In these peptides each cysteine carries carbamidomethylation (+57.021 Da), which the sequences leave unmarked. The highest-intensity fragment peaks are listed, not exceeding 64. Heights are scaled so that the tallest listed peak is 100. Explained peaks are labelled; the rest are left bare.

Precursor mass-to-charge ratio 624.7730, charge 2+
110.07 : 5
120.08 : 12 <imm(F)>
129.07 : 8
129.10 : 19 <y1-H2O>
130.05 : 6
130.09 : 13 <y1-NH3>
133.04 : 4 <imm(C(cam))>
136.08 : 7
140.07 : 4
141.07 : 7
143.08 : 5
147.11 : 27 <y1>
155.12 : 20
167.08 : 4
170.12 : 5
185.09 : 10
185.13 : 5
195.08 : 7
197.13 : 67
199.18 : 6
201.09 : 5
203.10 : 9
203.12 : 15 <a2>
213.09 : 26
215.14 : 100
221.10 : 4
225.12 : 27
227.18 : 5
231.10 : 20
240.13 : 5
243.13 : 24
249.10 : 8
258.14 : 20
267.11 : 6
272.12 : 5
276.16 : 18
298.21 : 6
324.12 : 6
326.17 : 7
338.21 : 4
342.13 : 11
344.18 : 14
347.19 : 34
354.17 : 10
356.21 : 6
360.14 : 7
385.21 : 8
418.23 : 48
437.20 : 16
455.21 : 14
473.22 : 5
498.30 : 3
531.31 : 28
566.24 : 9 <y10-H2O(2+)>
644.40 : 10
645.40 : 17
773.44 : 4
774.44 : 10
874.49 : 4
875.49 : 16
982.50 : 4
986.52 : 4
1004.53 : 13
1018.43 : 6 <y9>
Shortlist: {"VMGFCGFDSTK": "tentative, 60%", "another sequence or form": "tentative, 40%"}
Measured neutral mass: 1247.531 Da

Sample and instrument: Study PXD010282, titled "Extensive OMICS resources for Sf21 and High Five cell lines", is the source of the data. Organisms in this study: Spodoptera frugiperda and Trichoplusia ni. The protein sample was treated with trypsin for digestion. Fragment peaks have been charge-reduced to 1+ wherever their charge could be determined.